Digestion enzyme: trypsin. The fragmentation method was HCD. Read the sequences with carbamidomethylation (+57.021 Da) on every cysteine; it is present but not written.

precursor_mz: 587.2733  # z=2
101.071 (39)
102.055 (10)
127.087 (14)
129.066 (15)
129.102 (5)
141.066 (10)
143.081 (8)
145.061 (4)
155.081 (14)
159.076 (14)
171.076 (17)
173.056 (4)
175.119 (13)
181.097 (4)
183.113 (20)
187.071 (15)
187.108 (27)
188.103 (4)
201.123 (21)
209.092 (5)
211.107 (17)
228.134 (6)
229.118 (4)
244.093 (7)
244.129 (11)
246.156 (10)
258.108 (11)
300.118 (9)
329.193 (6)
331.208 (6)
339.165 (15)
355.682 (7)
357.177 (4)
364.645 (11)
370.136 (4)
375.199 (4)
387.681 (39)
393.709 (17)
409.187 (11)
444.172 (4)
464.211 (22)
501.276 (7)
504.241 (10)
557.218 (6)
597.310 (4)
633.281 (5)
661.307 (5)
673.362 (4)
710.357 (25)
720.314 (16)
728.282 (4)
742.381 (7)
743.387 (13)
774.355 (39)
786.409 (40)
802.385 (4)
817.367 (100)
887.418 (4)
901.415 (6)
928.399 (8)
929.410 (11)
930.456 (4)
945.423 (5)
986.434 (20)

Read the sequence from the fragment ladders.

The 2+ precursor at m/z 587.2733 corresponds to a neutral mass of 1172.532 Da.

y ladder from the C-terminus, baseline water + proton = 19.018:
y1 175.119: +156.101 = R
y2 246.156: +71.037 = A
y3 375.199: +129.043 = E
y4 504.241: +129.042 = E
y5 633.281: +129.040 = E
y6 720.314: +87.033 = S
y7 817.367: +97.053 = P
y8 945.423: +128.056 = Q
From the end of the y ladder to the whole peptide (MH+): 228.12 = perhaps D + L/I, or E + V (order unknown)

b fragments, read from the N-terminus, starting with one proton (1.007):
b2 229.118: +228.111 = perhaps D + L/I, or E + V, or M + P (order unknown)
b3 357.177: +128.059 = Q

The steps fix [gap 228.111]QPSEEEAR, where a mass stands for residues that they leave open.

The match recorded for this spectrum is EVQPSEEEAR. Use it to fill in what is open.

Gap 228.111 -> EV (228.111)
The whole peptide comes to 1172.531 Da, against 1172.532 measured.

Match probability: 99%
Peak identities: imm. Q at 101.07 | a1 at 102.06 | y1 at 175.12 | a2 at 201.12 | b2-H2O at 211.11 | b2 at 229.12 | y2 at 246.16 | b3-H2O at 339.17 | b3 at 357.18 | y3 at 375.20 | y7++ at 409.19 | y8-H2O++ at 464.21 | y4 at 504.24 | y5 at 633.28 | y6 at 720.31 | y7 at 817.37 | y8 at 945.42